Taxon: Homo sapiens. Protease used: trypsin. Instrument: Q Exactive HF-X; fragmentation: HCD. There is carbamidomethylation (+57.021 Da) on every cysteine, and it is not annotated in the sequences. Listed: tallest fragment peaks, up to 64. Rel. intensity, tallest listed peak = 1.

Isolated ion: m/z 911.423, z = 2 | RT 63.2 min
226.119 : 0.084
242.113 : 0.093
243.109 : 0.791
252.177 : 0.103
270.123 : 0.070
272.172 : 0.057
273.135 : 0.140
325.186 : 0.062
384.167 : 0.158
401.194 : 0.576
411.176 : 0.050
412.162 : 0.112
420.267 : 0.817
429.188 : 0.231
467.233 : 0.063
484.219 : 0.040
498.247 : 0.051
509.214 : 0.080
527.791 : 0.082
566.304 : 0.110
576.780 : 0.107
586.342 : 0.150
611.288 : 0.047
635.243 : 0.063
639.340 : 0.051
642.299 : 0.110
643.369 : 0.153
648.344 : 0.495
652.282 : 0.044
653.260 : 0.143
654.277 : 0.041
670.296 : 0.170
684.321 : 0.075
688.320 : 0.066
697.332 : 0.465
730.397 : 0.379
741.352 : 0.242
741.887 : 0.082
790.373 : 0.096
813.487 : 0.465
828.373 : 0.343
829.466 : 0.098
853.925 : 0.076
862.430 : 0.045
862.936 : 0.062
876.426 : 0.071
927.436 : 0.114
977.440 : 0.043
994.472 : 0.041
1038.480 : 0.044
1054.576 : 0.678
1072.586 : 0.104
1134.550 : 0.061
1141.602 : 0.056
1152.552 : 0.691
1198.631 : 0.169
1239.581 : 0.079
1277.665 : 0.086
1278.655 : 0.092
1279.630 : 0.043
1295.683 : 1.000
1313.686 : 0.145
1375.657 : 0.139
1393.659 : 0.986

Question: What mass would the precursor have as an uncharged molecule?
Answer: It comes to 1820.831 Da, via (m/z − 1.00728) × 2.

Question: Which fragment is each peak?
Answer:
252.177,y2
420.267,y4
684.321,y6
828.373,y8
927.436,y9
1152.552,y11
576.780,y11^2
1239.581,y12
1393.659,y14
697.332,y14^2
790.373,y15^2
243.109,b3
429.188,b4
670.296,b7
994.472,b10
586.342,y6-H3PO4
643.369,y7-H3PO4
730.397,y8-H3PO4
829.466,y9-H3PO4
1038.480,y10-NH3
1054.576,y11-H3PO4
1134.550,y11-H2O
527.791,y11-H3PO4^2
1141.602,y12-H3PO4
611.288,y12-H2O^2
1198.631,y13-H3PO4
1295.683,y14-H3PO4
1375.657,y14-H2O
648.344,y14-H3PO4^2
411.176,b4-H2O
412.162,b4-NH3
509.214,b5-NH3
652.282,b7-H2O
977.440,b10-NH3
401.194,a4
642.299,a7
862.430,precursor-H3PO4^2
226.119,internal PQ
242.113,internal PGS
325.186,internal PQV
862.936,precursor-H3PO4^2+i

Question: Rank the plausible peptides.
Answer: AGNWPGSPQVSGPS(+79.97)PAAR(+6.02), probability 99%

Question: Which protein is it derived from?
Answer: Mediator of RNA polymerase II transcription subunit 14 (MED14, O60244), residues 1106 to 1123.

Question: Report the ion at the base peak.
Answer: The m/z 1295.683 peak is y14-H3PO4, meaning the last 14 residues (PGSPQVSGPSPAAR), charge 1+ after loss of phosphoric acid.

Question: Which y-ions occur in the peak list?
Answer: y2, y4, y6, y8, y9, y11, y12, y14 and y15.